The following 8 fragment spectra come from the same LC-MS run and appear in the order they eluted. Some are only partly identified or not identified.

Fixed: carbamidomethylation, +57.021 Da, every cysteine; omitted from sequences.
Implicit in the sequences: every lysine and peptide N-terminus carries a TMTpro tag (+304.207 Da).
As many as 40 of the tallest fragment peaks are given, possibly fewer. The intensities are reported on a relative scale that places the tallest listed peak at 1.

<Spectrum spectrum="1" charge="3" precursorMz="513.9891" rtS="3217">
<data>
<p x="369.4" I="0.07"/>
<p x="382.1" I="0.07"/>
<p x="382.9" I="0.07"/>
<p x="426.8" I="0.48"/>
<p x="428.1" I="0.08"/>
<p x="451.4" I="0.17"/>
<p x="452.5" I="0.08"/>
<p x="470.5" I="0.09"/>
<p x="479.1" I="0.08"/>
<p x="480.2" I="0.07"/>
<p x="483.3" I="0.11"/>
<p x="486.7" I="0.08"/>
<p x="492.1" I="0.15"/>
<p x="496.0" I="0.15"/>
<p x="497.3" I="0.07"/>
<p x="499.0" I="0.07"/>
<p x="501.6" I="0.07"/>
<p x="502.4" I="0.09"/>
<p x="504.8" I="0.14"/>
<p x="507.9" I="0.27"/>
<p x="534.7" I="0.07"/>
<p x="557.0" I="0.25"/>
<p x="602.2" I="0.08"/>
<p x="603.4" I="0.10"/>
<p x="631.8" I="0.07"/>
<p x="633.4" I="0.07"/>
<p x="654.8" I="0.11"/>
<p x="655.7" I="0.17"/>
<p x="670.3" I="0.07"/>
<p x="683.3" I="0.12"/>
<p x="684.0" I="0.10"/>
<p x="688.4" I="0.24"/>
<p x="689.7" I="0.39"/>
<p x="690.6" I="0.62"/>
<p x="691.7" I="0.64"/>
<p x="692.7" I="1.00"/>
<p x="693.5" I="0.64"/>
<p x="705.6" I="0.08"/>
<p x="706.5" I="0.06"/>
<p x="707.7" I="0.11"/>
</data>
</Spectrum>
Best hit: KDLFPVGR (very high)
Mods: only the fixed ones
Monoisotopic mass: 1538.9430 Da
Bond coverage: 6 of 7
Protein match: Quinone oxidoreductase-like protein 1 (CRYZL1, O95825)
Location: 57-64
Annotation: b1²⁺ at 369.4, b2²⁺ at 426.8, y4 at 428.1, b3²⁺ at 483.3, b4²⁺ at 557.0, b6²⁺ at 654.8, b7²⁺ at 683.3, y6 at 688.4

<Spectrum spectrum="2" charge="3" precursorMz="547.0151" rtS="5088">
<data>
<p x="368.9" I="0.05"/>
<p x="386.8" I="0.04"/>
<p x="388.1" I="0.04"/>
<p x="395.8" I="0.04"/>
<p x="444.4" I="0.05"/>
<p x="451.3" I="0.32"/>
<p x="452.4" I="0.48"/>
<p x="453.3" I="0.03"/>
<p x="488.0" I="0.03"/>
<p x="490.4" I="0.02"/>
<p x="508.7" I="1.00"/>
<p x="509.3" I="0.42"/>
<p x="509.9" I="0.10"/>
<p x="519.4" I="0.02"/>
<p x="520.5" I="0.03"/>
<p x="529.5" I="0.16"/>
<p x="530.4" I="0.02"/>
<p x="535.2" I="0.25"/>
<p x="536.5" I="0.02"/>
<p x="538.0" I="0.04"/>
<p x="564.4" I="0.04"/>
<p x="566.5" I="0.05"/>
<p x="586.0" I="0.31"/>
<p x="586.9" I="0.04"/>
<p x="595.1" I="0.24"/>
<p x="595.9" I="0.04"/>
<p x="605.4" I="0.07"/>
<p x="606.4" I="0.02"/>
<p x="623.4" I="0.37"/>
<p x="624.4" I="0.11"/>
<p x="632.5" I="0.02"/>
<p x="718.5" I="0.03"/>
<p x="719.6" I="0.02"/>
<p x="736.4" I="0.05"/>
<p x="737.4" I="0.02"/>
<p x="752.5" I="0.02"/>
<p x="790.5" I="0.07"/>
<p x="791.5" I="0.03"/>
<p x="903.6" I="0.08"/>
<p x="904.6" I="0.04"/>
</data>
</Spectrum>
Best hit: LTLSALLDGK (high)
Mods: only the fixed ones
Monoisotopic mass: 1638.0213 Da
Bond coverage: 7 of 9
Annotation: b5-H2O²⁺ at 386.8, b5²⁺ at 395.8, y1 at 451.3, b6²⁺ at 452.4, b7²⁺ at 508.7, b2 at 519.4, b8²⁺ at 566.5, b9-H2O²⁺ at 586.0, b9²⁺ at 595.1, y3-H2O at 605.4, y3-H2O M+1 at 606.4, y3 at 623.4, y3 M+1 at 624.4, b3 at 632.5, y4-H2O at 718.5, y4 at 736.4, y4 M+1 at 737.4, b5 at 790.5, b5 M+1 at 791.5, b6 at 903.6, b6 M+1 at 904.6

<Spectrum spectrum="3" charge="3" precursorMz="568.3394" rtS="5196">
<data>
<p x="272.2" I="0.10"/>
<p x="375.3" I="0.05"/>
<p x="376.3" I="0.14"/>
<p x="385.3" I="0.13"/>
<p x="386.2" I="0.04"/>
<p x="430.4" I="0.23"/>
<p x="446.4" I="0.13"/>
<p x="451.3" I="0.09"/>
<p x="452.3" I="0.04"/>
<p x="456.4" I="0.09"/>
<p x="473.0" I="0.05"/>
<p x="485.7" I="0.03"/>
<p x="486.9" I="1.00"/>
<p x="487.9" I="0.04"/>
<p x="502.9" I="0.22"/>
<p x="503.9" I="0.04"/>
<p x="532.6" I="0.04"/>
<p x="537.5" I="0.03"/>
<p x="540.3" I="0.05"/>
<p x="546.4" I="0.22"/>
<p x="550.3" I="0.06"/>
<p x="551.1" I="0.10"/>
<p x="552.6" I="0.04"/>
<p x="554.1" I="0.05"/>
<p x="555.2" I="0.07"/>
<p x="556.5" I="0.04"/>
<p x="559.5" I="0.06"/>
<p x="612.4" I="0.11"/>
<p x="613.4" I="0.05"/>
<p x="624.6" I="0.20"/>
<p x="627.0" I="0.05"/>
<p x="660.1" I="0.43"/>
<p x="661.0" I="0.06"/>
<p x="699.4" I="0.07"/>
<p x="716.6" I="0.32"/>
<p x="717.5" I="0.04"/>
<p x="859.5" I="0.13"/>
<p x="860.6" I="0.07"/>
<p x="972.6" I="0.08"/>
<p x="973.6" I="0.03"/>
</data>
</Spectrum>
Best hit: SSVLEALSGVALPR (high)
Mods: only the fixed ones
Monoisotopic mass: 1701.9950 Da
Bond coverage: 6 of 13
Annotation: y2 at 272.2, y3 at 385.3, y3 M+1 at 386.2, b6²⁺ at 446.4, a2 at 451.3, y4 at 456.4, b7²⁺ at 502.9, b8²⁺ at 546.4, a3 at 550.3, y6 at 612.4, y6 M+1 at 613.4, b10²⁺ at 624.6, b11²⁺ at 660.1, y7 at 699.4, b12²⁺ at 716.6

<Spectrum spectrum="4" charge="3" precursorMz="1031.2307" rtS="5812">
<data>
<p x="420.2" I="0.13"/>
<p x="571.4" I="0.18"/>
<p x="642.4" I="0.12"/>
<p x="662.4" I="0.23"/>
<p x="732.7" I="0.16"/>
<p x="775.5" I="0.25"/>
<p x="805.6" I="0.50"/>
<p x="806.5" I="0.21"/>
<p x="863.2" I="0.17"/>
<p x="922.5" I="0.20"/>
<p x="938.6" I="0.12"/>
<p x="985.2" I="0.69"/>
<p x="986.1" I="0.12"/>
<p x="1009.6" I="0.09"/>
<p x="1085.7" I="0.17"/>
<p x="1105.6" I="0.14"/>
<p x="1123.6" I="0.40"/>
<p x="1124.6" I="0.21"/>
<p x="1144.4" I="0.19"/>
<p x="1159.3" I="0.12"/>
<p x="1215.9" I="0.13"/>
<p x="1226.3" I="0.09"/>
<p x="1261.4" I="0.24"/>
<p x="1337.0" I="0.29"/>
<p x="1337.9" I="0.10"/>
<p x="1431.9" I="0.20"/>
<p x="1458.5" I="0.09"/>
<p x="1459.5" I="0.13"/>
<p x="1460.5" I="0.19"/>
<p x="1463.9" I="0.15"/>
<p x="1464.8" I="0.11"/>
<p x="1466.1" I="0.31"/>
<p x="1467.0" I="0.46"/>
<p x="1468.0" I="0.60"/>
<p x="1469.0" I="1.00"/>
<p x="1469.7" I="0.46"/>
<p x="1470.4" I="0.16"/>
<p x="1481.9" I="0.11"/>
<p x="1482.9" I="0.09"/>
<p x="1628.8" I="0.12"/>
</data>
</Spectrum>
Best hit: DLELFSNPFNFKPEYAPISVR (very high)
Mods: only the fixed ones
Monoisotopic mass: 3090.6676 Da
Bond coverage: 13 of 20
Protein match: EPM2A-interacting protein 1 (EPM2AIP1, Q7L775)
Location: 484-504
Annotation: b1 at 420.2, y5 at 571.4, y6 at 642.4, b3 at 662.4, y10²⁺ or b10-H2O²⁺ at 732.7, b4 at 775.5, y7 at 805.6, y7 M+1 at 806.5, y12²⁺ at 863.2, b5 at 922.5, y14²⁺ at 985.2, b6 at 1009.6, y16²⁺ at 1085.7, b7-H2O at 1105.6, b7 at 1123.6, b7 M+1 at 1124.6, b14²⁺ at 1144.4, y17²⁺ at 1159.3, y18²⁺ at 1215.9, b16²⁺ at 1261.4, y20²⁺ at 1337.0, b20²⁺ at 1459.5, y10 at 1463.9, y10 M+1 at 1464.8, b10 at 1481.9, b10 M+1 at 1482.9, b11 at 1628.8

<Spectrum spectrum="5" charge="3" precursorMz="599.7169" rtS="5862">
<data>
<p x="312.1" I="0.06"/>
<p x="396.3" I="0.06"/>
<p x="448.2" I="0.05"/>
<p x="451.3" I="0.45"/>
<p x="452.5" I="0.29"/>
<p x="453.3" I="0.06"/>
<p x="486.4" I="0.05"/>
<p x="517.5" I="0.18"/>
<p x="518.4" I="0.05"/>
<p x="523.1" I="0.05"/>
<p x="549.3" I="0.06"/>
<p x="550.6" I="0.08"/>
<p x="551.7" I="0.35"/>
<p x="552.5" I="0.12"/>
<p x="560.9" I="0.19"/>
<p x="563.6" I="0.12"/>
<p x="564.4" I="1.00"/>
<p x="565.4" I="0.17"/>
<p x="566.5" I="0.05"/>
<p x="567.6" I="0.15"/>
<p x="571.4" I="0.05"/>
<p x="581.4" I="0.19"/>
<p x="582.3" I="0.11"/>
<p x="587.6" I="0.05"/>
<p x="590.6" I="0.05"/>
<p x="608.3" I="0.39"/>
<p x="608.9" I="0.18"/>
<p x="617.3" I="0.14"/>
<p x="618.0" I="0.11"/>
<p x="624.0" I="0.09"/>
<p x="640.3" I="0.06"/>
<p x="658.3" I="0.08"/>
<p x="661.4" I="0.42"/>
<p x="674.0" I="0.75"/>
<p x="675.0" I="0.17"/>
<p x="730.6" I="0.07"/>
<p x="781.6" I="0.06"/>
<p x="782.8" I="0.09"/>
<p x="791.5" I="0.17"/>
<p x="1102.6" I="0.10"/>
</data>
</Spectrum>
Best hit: YPLLLESIIK (very high)
Mods: only the fixed ones
Monoisotopic mass: 1796.1309 Da
Bond coverage: 4 of 9
Protein match: Rho guanine nucleotide exchange factor 11 (ARHGEF11, O15085)
Location: 885-894
Annotation: y1 at 451.3, b6²⁺ at 517.5, b7²⁺ or y7²⁺ at 560.9, y2 at 564.4, b8-H2O²⁺ or y8-H2O²⁺ at 608.3, y8²⁺ or b8²⁺ at 617.3, b9²⁺ at 674.0, b4 at 791.5, b7-H2O or y7-NH3 at 1102.6

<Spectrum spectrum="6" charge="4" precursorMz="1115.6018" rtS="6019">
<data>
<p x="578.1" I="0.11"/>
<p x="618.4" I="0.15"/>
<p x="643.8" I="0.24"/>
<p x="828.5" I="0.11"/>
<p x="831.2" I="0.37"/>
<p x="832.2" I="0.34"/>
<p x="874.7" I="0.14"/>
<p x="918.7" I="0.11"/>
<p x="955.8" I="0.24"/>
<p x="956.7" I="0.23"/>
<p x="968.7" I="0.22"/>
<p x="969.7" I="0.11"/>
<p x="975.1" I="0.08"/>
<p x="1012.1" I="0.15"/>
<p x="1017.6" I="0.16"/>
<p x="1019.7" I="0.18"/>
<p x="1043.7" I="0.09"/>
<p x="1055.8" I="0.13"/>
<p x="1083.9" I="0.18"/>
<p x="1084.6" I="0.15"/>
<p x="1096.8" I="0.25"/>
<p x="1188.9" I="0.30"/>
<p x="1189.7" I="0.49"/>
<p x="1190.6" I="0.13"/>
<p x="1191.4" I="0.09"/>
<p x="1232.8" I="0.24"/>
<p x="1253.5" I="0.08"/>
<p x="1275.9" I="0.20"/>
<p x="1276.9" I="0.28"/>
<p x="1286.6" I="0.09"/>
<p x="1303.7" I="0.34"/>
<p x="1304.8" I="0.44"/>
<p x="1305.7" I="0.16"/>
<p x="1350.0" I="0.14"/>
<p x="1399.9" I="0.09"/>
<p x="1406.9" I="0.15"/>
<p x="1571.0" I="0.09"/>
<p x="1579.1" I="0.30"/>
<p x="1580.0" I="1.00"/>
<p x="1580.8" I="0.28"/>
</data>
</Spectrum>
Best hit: ISLPITSSSLPTFNFSSPEITTSSPSPINSSQALTNK (high)
Mods: only the fixed ones
Monoisotopic mass: 4458.3667 Da
Bond coverage: 8 of 36
Protein match: Nuclear pore complex protein Nup153 (NUP153, P49790)
Location: 475-511
Annotation: b3 at 618.4, b5 at 828.5, y13²⁺ at 831.2, y14²⁺ at 874.7, y16²⁺ at 968.7, y20²⁺ at 1188.9, y22²⁺ at 1275.9, b10 at 1303.7, y27²⁺ at 1579.1

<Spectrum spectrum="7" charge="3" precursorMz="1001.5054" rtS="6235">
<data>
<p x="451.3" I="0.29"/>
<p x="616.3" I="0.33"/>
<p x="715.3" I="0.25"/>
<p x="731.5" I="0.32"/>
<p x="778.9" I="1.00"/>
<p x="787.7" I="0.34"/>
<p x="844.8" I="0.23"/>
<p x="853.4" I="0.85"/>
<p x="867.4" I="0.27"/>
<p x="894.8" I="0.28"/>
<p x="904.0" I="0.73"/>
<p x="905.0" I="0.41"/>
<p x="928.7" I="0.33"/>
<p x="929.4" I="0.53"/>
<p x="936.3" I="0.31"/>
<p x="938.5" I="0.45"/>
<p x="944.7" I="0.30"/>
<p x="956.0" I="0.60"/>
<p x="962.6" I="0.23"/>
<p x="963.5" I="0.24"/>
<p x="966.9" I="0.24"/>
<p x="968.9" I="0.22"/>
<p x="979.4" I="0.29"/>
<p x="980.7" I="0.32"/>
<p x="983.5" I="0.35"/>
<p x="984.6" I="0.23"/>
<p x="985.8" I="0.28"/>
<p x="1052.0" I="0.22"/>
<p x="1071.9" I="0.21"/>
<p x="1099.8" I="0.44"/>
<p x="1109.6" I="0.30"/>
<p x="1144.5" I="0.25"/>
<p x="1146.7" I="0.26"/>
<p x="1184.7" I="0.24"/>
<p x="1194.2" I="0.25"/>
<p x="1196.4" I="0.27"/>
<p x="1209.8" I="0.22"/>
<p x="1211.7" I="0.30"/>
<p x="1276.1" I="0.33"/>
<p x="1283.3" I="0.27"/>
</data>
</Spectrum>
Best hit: DACFTSLM(+15.99)NTLMTSLPALVQQQGR (low)
Annotation: y5 at 616.3, y6 at 715.3, b12²⁺ at 853.4, b13-H2O²⁺ at 894.8, b13²⁺ at 904.0, b14-H2O²⁺ at 938.5, b7 at 1099.8, y10 at 1109.6, b18²⁺ at 1144.5, b19²⁺ at 1194.2, y23-H2O²⁺ at 1283.3

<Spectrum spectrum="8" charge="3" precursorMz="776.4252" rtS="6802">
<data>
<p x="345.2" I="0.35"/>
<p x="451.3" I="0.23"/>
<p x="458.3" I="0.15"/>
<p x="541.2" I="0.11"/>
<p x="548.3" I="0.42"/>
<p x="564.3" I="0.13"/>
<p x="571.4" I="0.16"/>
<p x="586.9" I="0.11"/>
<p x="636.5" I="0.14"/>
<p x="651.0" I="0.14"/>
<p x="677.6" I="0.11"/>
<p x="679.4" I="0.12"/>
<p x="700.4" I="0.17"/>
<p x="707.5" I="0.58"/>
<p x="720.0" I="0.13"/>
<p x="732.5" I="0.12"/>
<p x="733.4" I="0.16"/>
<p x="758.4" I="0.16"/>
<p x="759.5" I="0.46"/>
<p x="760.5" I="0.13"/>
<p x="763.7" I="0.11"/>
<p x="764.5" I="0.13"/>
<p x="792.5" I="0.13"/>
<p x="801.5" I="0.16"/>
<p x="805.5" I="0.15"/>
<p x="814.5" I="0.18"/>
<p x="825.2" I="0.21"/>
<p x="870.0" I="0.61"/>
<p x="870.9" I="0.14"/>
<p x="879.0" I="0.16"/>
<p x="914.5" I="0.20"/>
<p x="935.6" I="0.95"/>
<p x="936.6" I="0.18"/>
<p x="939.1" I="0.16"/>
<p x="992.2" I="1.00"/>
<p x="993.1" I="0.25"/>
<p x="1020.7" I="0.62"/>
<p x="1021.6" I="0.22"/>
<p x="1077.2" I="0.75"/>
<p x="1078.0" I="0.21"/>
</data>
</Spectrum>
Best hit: TYTDQCVQILTELLGLR (high)
Mods: only the fixed ones
Monoisotopic mass: 2326.2527 Da
Bond coverage: 9 of 16
Protein match: AP-4 complex subunit beta-1 (AP4B1, Q9Y6B7)
Location: 377-393
Annotation: y3 at 345.2, y4 at 458.3, y5 at 571.4, b8²⁺ at 651.0, y6 at 700.4, b9²⁺ at 707.5, y7 at 801.5, b11-H2O²⁺ at 805.5, b11²⁺ at 814.5, b12-H2O²⁺ at 870.0, b12²⁺ at 879.0, y8 at 914.5, b13²⁺ at 935.6, b14²⁺ at 992.2, b15²⁺ at 1020.7, b16²⁺ at 1077.2

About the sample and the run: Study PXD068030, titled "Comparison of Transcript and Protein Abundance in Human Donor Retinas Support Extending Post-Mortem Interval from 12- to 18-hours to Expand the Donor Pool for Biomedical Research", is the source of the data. Source organism: Homo sapiens. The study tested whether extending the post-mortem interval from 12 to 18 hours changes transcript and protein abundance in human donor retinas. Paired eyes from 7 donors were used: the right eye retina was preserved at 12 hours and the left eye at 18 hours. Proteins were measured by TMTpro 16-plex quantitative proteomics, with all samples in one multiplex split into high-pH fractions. Experimental condition: material: retina (macular punch inferior to fovea); mixed in multiplex: post-mortem interval 12 h and 18 h, 7 donors; fraction: high pH fraction 34% acetonitrile. Peptides were produced with trypsin as the protease. The peptide ions were fragmented by CID; the mass spectrometer was Orbitrap Eclipse. MS2 resolution: low (0.5 m/z tolerance).